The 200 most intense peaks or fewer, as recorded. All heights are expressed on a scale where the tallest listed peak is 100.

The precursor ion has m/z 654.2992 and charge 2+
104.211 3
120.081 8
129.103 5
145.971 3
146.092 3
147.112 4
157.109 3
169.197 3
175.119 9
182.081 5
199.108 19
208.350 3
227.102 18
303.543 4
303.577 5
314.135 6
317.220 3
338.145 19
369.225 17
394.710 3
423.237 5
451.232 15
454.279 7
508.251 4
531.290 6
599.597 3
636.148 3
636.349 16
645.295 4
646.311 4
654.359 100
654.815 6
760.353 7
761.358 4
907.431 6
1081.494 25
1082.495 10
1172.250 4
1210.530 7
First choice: PESSFNDENLR (confidence 99%)
Molecular formula: C54H82N16O22
Monoisotopic mass: 1306.5790 Da
Mass error: +3.7 ppm
Protein: Cytochrome P450 2D14 (CYP2D14, Q01361)
Location: 289-299
Protein's organism: Bos taurus
Precursor neutral mass: 1306.584 Da
Termini: one end was not made by the enzyme
Assigned peaks: 175.119 y1 | 531.290 y4 | 646.311 y5 | 760.353 y6 | 907.431 y7 | 1081.494 y9 | 1210.530 y10 | 227.102 b2 | 314.135 b3 | 157.109 y1-H2O | 199.108 a2 | 645.295 precursor-H2O 2+ | 120.081 imm. F | 761.358 y6 M+1 | 1082.495 y9 M+1

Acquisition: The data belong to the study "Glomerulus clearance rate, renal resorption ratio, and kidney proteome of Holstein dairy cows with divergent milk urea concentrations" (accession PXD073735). The analysed material came from Bos taurus. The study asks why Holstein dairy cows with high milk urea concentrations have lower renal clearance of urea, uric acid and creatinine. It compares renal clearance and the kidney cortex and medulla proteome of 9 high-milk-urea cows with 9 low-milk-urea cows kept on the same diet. The sample: strain: German Holstein; material: kidney cortex and medulla; medium: total mixed ration, 15% crude protein. Proteolysis was carried out with trypsin. Measurements were performed with Q Exactive HF as the instrument.